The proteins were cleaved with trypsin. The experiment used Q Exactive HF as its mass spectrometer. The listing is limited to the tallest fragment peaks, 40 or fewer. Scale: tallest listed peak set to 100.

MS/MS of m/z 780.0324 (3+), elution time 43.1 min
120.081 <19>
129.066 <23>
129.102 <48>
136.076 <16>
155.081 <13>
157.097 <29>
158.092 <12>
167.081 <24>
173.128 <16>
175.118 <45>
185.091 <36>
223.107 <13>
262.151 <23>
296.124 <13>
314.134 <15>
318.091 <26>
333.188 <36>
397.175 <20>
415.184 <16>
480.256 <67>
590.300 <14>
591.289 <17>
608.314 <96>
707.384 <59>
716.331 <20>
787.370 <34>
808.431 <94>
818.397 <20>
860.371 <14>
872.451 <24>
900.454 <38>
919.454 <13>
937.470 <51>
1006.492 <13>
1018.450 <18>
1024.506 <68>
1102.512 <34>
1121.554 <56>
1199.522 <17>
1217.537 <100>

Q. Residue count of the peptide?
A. Peptide length = 23 residues.

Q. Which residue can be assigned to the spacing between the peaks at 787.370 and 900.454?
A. It works out to 113.084, which fits leucine or isoleucine (L/I) (residue mass 113.084).

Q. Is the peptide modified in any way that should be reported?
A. No modifications to list.

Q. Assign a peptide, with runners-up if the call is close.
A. AGAGTSRDALSDDPSETVQFASR
Estimated confidence: confident, 99%
Other contenders: none close

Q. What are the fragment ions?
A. F immonium at 120.081 | b2+ at 129.066 | PS-CO internal at 157.097 | y1-NH3+ at 158.092 | PS-H2O internal at 167.081 | y1+ at 175.118 | PS internal at 185.091 | y2+ at 262.151 | PSE-H2O internal at 296.124 | PSE internal at 314.134 | SDD internal at 318.091 | y3+ at 333.188 | PSET internal at 415.184 | y4+ at 480.256 | y5-H2O+ at 590.300 | y5-NH3+ at 591.289 | y5+ at 608.314 | y6+ at 707.384 | b8+ at 716.331 | b9+ at 787.370 | y7+ at 808.431 | b10+ at 900.454 | y8-H2O+ at 919.454 | y8+ at 937.470 | y9-H2O+ at 1006.492 | y9+ at 1024.506 | b12+ at 1102.512 | y10+ at 1121.554 | b13-H2O+ at 1199.522 | b13+ at 1217.537

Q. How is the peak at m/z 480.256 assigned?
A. The identity of the m/z 480.256 peak is y4+: the last 4 residues (FASR), charge 1+.

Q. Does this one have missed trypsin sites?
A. 1 found, after R7.

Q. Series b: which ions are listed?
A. b2, b8, b9, b10, b12 and b13.

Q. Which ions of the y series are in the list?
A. y1, y2, y3, y4, y5, y6, y7, y8, y9 and y10.